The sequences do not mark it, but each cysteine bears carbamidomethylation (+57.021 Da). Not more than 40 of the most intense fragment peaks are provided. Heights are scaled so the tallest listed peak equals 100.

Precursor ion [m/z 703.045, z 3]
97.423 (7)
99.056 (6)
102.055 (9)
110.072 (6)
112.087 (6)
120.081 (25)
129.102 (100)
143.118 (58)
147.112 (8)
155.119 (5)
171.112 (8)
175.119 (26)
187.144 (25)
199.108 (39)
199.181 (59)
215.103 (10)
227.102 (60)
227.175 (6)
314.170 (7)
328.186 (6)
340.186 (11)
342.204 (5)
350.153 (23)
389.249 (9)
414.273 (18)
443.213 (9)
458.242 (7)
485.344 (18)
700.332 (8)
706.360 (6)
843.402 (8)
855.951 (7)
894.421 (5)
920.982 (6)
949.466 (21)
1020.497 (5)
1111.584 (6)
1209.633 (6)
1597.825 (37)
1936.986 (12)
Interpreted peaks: 175.119 [y1] | 389.249 [y3] | 1597.825 [y13] | 855.951 [y14++] | 1936.986 [y16] | 171.112 [b2] | 143.118 [a2] | 340.186 [internal LPE] | 102.055 [immonium E] | 112.087 [immonium R-NH3] | 120.081 [immonium F]
Match: GLPEIVFAERKEYADTLR 90%
Modifications: none; Formula: C95H151N25O29; Share of listed intensity explained: 30%; From protein: Putative 1-(5-phosphoribosyl)-5-amino-4-imidazole-carboxylate (AIR) carboxylase (NVIE_013930, A0A060HJD5); Organism: Nitrososphaera viennensis; Order taken from the database: G1-L2, P3-E4, V6-D15, T16-L17

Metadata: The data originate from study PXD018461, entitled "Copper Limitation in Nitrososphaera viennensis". Origin (species): Nitrososphaera viennensis EN76. Experimental condition: strain: EN76; material: cells; treatment: copper limitation (TETA chelator); time: 13 days; extract: TRIzol protein extract. Cleavage enzyme: trypsin. Tandem mass spectra were obtained on Q Exactive Plus. Charge deconvolution was applied to those fragments whose charge was readable.